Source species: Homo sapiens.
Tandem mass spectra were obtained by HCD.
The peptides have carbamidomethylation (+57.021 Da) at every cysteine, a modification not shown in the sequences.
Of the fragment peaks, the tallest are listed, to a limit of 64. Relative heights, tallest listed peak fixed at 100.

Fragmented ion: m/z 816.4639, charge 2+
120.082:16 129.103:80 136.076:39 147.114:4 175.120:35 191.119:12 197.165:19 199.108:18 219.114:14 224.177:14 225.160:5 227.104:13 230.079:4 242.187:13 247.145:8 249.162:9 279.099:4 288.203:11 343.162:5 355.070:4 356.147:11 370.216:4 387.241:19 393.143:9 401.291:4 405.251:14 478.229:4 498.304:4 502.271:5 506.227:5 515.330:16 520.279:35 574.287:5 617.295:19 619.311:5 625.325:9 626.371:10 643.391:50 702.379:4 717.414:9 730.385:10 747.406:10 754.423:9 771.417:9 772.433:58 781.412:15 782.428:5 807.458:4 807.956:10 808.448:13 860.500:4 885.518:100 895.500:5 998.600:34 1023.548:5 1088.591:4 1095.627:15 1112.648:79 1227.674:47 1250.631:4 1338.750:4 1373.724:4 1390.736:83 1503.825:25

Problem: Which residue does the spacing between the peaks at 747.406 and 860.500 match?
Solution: The gap amounts to 113.094; the matching residue is leucine or isoleucine (L/I) at residue mass 113.084.

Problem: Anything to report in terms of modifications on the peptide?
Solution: Modifications to report: none.

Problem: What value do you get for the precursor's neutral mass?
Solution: Take the m/z, subtract 1.00728, multiply what remains by 2, and you get 1630.913 Da.

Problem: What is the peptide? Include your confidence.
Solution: KLYDNLLEQNLIR (very strong)

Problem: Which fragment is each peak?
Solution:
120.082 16 ?
129.103 80 ?
136.076 39 imm. Y
147.114 4 ?
175.120 35 y1+
191.119 12 ?
197.165 19 ?
199.108 18 ?
219.114 14 ?
224.177 14 b2-H2O+
225.160 5 b2-NH3+
227.104 13 ?
230.079 4 DN internal
242.187 13 b2+
247.145 8 ?
249.162 9 ?
279.099 4 YD internal
288.203 11 y2+
343.162 5 DNL internal
355.070 4 ?
356.147 11 ?
370.216 4 ?
387.241 19 b3-H2O+
393.143 9 YDN internal
401.291 4 y3+
405.251 14 b3+
478.229 4 ?
498.304 4 y4-NH3+
502.271 5 b4-H2O+
506.227 5 LYDN internal
515.330 16 y4+
520.279 35 b4+
574.287 5 ?
617.295 19 b5-NH3+
619.311 5 ?
625.325 9 ?
626.371 10 y5-NH3+
643.391 50 y5+
702.379 4 ?
717.414 9 ?
730.385 10 b6-NH3+
747.406 10 b6+
754.423 9 y6-H2O+
771.417 9 ?
772.433 58 y6+
781.412 15 ?
782.428 5 ?
807.458 4 precursor-H2O++
807.956 10 precursor-NH3++
808.448 13 ?
860.500 4 b7+
885.518 100 y7+
895.500 5 ?
998.600 34 y8+
1023.548 5 ?
1088.591 4 ?
1095.627 15 y9-NH3+
1112.648 79 y9+
1227.674 47 y10+
1250.631 4 ?
1338.750 4 ?
1373.724 4 y11-NH3+
1390.736 83 y11+
1503.825 25 y12+

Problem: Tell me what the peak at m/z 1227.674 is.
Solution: The m/z 1227.674 peak is y10+, meaning the last 10 residues (DNLLEQNLIR), charge 1+.

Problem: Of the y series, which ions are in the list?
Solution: y1, y2, y3, y4, y5, y6, y7, y8, y9, y10, y11 and y12.